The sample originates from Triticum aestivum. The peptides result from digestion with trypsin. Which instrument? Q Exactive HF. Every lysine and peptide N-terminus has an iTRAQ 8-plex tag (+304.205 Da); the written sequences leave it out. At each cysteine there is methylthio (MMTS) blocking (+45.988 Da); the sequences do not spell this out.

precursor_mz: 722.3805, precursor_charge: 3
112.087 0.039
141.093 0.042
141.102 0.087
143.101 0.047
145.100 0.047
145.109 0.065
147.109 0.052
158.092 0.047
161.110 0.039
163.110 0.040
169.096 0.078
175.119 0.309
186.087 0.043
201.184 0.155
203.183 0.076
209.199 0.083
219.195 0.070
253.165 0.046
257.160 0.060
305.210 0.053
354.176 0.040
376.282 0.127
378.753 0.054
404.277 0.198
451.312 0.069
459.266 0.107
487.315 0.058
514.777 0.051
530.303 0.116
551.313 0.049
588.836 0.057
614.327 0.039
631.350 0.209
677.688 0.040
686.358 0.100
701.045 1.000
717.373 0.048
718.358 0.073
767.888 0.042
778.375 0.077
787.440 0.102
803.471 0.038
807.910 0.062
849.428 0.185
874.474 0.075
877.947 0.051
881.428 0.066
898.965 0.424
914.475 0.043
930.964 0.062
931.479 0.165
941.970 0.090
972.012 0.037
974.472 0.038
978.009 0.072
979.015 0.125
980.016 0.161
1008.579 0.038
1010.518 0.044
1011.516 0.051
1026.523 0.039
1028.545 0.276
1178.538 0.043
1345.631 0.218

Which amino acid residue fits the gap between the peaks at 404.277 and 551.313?
Taking the difference yields 147.036, in agreement with methionine (M) with oxidation, residue mass 147.035.

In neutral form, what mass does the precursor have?
Subtract 1.00728 from the m/z and multiply the result by 3: 2164.120 Da.

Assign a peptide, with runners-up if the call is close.
1) VM(+15.99)LRPACPGSGVTAGGAVR (confidence 0.99)

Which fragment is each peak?
701.045 → p-64^3
175.119 → y1
1028.545 → y12
1345.631 → y15
631.350 → y7
404.277 → b1
849.428 → y18-64^2
376.282 → a1
530.303 → y6
459.266 → y5
787.440 → y9
874.474 → y10
718.358 → b11^2
881.428 → y18^2
807.910 → y17^2
257.160 → y2-17
487.315 → b2-64
305.210 → whole tag
1011.516 → y12-17
514.777 → y12^2
551.313 → b2
158.092 → y1-17
186.087 → internal AGG
914.475 → y11-17
767.888 → b12^2
112.087 → immonium R-17
614.327 → y7-17
803.471 → b4-17

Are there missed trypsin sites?
There are none.

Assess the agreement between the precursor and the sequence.
The deviation from the calculated m/z of 722.3813 is -1.2 ppm.